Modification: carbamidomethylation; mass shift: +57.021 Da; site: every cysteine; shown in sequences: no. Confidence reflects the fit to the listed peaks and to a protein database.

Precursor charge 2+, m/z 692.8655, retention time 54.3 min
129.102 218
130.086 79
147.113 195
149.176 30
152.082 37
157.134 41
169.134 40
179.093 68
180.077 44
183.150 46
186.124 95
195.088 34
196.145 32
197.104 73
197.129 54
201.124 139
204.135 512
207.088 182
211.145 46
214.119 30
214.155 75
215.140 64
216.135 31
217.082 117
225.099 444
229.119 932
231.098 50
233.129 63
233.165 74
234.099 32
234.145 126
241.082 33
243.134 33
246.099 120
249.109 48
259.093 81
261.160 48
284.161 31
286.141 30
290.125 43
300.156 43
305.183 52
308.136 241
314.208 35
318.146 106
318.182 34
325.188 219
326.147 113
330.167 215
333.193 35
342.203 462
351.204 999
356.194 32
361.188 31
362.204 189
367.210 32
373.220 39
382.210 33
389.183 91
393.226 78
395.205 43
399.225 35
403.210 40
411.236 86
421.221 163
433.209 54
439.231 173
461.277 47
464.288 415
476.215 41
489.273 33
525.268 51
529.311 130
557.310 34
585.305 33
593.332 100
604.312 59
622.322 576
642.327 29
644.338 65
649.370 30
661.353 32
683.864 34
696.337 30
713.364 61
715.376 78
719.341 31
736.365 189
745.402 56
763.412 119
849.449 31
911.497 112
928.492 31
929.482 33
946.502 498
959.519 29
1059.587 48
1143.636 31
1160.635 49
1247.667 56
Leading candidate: HSTIPINPYGASK (confidence 0.99)
Modifications: none
Molecular formula: C62H97N17O19
Calculated mass: 1383.7147 Da
Backbone bonds with an ion: 12 of 12
From protein: UDP-glucose 4-epimerase (galE, D5RBX1)
Protein positions: 135-147
Organism: Fusobacterium nucleatum
Neutral mass: 1383.716 Da
Peaks accounted for: y6 = 622.322 | y9 = 946.502 | b2 = 225.099 | b3-H2O = 308.136 | b6²⁺ = 325.188 | y1-H2O = 129.102 | y1 = 147.113 | y4 = 362.204 | y7 = 736.365 | b2-H2O = 207.088 | b4 = 439.231 | b4-H2O = 421.221 | y2 = 234.145 | b7 = 763.412 | b3 = 326.147 | internal PYG = 318.146 | internal PYGA = 389.183 | a4 = 411.236 | y1-NH3 = 130.086 | a2 = 197.104 | y6-H2O = 604.312 | b7-H2O = 745.402 | y12 = 1247.667 | y3 = 305.183 | y5 = 525.268 | y11 = 1160.635 | y10 = 1059.587 | internal PYGAS = 476.215 | internal STIP = 399.225 | p-H2O²⁺ = 683.864 | b7²⁺ = 382.210 | internal PINPY = 585.305 | y9-NH3 = 929.482 | y9-H2O = 928.492 | y2-H2O = 216.135 | y7-NH3 = 719.341 | y8 = 849.449 | b6 = 649.370 | internal PINPYG = 642.327

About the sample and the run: The sample comes from Fusobacterium nucleatum subsp. nucleatum ATCC 23726. Sample conditions: strain: ATCC 23726; material: cells; genome: NZ_CP028109.1. Proteolysis: trypsin. The spectra come from Orbitrap Fusion, and fragmentation was by HCD.